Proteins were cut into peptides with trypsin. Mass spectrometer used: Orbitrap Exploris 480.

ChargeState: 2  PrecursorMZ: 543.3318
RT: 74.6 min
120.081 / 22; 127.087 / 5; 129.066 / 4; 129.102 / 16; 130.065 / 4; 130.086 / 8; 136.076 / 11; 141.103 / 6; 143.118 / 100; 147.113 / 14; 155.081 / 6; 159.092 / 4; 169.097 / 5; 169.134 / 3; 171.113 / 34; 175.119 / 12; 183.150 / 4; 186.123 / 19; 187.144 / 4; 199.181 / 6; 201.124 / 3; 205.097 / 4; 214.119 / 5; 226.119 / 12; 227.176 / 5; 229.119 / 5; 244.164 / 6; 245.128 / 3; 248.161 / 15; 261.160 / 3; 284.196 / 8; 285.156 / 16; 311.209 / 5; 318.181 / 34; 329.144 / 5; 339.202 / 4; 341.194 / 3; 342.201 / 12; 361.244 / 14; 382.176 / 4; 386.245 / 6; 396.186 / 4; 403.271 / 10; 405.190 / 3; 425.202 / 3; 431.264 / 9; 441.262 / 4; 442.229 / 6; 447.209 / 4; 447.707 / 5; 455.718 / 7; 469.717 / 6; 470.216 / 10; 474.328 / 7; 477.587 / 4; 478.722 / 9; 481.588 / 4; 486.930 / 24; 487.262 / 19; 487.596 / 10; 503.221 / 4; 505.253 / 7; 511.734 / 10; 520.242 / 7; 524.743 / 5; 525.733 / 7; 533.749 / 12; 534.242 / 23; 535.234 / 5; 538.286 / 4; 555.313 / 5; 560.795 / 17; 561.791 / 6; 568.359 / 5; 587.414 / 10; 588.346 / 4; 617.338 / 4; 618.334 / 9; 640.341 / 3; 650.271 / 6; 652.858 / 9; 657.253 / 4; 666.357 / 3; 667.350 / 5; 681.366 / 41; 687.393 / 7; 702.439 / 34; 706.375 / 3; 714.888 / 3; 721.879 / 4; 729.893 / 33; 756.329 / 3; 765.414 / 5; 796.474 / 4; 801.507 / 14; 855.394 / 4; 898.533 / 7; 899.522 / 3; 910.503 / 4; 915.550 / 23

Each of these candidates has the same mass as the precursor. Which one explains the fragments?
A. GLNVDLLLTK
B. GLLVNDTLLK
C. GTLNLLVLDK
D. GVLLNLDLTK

Pick A, GLNVDLLLTK. The matched b and y ions number 10 for A, 5 for B, 1 for C and 3 for D.

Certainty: 0.99
Explained peaks: [(129.10, "y1-H2O"), (130.09, "y1-NH3"), (143.12, "a2"), (147.11, "y1"), (171.11, "b2"), (248.16, "y2"), (285.16, "b3"), (329.14, "int(NVD)"), (342.20, "int(DLL)"), (361.24, "y3"), (442.23, "int(LNVD)"), (474.33, "y4"), (587.41, "y5"), (702.44, "y6"), (801.51, "y7"), (915.55, "y8")]